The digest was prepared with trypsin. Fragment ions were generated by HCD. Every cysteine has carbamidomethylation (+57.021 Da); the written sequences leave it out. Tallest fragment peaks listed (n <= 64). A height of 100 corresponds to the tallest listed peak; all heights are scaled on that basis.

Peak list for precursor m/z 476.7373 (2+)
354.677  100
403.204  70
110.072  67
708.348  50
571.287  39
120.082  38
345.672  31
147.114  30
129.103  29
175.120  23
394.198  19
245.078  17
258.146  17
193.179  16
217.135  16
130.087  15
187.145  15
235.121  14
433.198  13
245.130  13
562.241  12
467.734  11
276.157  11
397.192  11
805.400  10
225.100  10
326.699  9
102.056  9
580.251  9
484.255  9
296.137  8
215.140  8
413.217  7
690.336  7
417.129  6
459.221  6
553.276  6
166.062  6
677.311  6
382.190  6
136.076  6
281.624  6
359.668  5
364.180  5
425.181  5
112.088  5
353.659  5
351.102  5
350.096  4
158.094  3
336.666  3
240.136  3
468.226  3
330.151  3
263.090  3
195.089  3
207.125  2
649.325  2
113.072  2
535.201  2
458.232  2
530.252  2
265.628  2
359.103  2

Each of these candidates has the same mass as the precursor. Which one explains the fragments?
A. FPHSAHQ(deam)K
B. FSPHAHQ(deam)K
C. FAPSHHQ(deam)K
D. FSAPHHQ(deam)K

Selected: A, FPHSAHQ(deam)K. How many b and y ions match? 11 for A, 7 for B, 6 for C and 6 for D.

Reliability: almost certain, 99%
Marked peaks:
m/z 354.68: y(6)++
m/z 403.20: y(7)++
m/z 110.07: immonium H
m/z 708.35: y(6)
m/z 571.29: y(5)
m/z 120.08: immonium F
m/z 345.67: y(6)-H2O++
m/z 147.11: y(1)
m/z 129.10: y(1)-H2O
m/z 394.20: y(7)-H2O++
m/z 258.15: y(2)-H2O
m/z 217.14: a(2)
m/z 130.09: y(1)-NH3
m/z 235.12: internal PH
m/z 433.20: internal HSAH
m/z 245.13: b(2)
m/z 467.73: p-H2O++
m/z 276.16: y(2)
m/z 805.40: y(7)
m/z 225.10: internal HS
m/z 484.26: y(4)
m/z 296.14: internal HSA
m/z 413.22: y(3)
m/z 690.34: y(6)-H2O
m/z 553.28: y(5)-H2O
m/z 382.19: b(3)
m/z 364.18: b(3)-H2O
m/z 425.18: internal SAHQ(deam)
m/z 468.23: p-NH3++
m/z 207.13: internal PH-CO
m/z 530.25: internal PHSAH